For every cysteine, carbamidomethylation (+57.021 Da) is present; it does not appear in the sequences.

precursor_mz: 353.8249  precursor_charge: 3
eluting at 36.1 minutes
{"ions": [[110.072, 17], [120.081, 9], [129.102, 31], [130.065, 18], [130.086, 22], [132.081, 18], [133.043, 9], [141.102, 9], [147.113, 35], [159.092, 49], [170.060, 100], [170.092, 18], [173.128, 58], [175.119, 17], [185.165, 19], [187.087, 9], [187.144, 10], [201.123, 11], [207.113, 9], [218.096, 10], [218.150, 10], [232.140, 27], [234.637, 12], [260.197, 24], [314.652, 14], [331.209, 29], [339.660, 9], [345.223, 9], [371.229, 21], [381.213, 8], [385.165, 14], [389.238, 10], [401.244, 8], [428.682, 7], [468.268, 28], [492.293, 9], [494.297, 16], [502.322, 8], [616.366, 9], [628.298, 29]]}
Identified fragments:
175.119	y1
232.140	y2
331.209	y3
468.268	y4
234.637	y4++
628.298	y5
314.652	y5++
428.682	y7-NH3++
110.072	immonium H
133.043	immonium C(cam)
159.092	immonium W
Best candidate: WNMCHVGR
Confidence: 99%
Other contenders: none
Molecular formula: C44H66N16O11S2
Error: -0.9 ppm
Cleavages seen: 5 of 7
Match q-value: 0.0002
Organism: Phaffia rhodozyma
Precursor neutral mass: 1058.453 Da
Residues the ladder does not order: W1-M3

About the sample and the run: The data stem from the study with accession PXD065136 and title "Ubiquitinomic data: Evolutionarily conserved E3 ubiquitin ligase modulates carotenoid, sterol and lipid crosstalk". The analysed material came from Phaffia rhodozyma. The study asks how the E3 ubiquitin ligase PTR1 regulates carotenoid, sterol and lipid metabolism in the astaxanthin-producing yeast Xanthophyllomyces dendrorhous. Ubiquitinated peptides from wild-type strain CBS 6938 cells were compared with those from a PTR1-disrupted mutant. Experimental condition: strain: CBS 6938; genotype: wild type; material: cells; time: 12 h culture; extract: K-ε-GG ubiquitin remnant peptide enrichment. Proteins were cut into peptides with trypsin. MS/MS on Q Exactive HF-X, fragmentation by HCD.